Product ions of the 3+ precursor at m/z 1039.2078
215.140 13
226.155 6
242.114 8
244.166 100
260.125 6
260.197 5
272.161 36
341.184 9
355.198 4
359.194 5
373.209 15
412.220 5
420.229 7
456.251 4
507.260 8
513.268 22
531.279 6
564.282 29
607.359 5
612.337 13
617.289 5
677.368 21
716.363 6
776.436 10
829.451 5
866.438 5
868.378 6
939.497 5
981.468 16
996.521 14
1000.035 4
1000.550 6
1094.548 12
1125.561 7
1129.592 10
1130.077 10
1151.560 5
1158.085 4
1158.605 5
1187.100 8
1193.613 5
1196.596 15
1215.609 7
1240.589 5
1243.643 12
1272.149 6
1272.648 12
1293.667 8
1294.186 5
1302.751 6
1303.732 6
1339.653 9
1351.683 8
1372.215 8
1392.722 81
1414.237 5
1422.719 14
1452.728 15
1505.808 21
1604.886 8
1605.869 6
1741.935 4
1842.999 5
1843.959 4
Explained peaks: 260.20 = y2; 420.23 = y3; 507.26 = y4; 564.28 = y5; 677.37 = y6; 776.44 = y7; 939.50 = y8; 996.52 = y9; 1125.56 = y10; 1196.60 = y11; 1392.72 = y13; 1505.81 = y14; 1604.89 = y15; 1741.94 = y16; 1843.00 = y17; 1000.04 = y19++; 1129.59 = y22++; 1187.10 = y23++; 1243.64 = y24++; 1372.22 = y27++; 1422.72 = y28++; 272.16 = b2; 373.21 = b3; 531.28 = b5; 355.20 = b3-H2O; 412.22 = b4-H2O; 513.27 = b5-H2O; 612.34 = b6-H2O; 244.17 = a2; 215.14 = internal-LT; 242.11 = internal-TGT-H2O; 260.13 = internal-TGT; 359.19 = internal-TGTV
Match: [Carbamidomethyl]-TLTGTVIDSGDGVTHVIPVAEGYVIGSC[Carbamidomethyl]IK
Confidence in the match: 60%
Neutral mass: 3114.602 Da

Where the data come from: The study evaluates automated de novo peptide sequencing as a way to judge whether tandem mass spectra contain peptide spectra and whether a protein sequence database suits a sample from unsequenced species or mixed communities. Various samples were analysed, including human cells, nematodes, insects, cave bear bone, fish hydrogel and glacial silt; this run is the ampullae of Lorenzini hydrogel from a little skate. Recorded for this sample: organism: Leucoraja erinacea (little skate); material: ampullae of Lorenzini hydrogel; extract: tryptic digest, MCX solid phase extraction. Digest: trypsin. MS/MS fragmentation: HCD.